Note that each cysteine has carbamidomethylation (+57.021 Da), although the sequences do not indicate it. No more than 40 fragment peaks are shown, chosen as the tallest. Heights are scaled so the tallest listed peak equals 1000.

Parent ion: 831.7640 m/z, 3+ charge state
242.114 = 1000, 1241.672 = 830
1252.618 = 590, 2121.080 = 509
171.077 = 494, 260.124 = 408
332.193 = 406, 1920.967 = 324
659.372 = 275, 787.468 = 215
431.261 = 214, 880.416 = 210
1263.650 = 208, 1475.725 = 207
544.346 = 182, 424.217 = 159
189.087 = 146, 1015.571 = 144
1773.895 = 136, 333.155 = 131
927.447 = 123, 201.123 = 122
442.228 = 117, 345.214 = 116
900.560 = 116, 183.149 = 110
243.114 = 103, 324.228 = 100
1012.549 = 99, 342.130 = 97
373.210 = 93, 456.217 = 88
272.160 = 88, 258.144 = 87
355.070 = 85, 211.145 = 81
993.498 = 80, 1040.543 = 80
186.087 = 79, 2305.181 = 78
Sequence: STAISLFGQLPDPEDIKDIVGQK plus a sodium ion in place of a proton (+21.982 Da), site not determined
Probability correct: 0.90
Protein match: Elongation factor 2 (BJF96_g2398, A0A2J8CTE7)
Neutral mass: 2492.270 Da
Identified fragments:
242.11 → b3-18
1241.67 → y11
1252.62 → b12
2121.08 → y19
171.08 → b2-18
260.12 → b3
332.19 → y3
1920.97 → y17
659.37 → y6
787.47 → y7
431.26 → y4
1475.73 → y13
544.35 → y5
189.09 → b2
1015.57 → y9
1773.90 → y16
333.16 → internal FGQ
201.12 → internal IS
442.23 → b5-18
345.21 → a4
900.56 → y8
183.15 → internal LP-28
342.13 → internal PED
373.21 → b4
272.16 → internal AIS
258.14 → y2-17
211.15 → internal LP
186.09 → internal GQ

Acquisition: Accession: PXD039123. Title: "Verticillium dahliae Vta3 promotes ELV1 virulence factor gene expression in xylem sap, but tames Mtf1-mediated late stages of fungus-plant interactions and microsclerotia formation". organism=Verticillium dahliae JR2. Conditions of this sample: strain: JR2; material: mycelium; medium: potato dextrose medium; time: 5 days growth; extract: GFP-Trap pull-down eluate. Proteins were subjected to digestion with trypsin. The experiment used Q Exactive HF as its mass spectrometer. These are deconvoluted peaks, so an ion of higher charge, the precursor included, can appear at its 1+ m/z.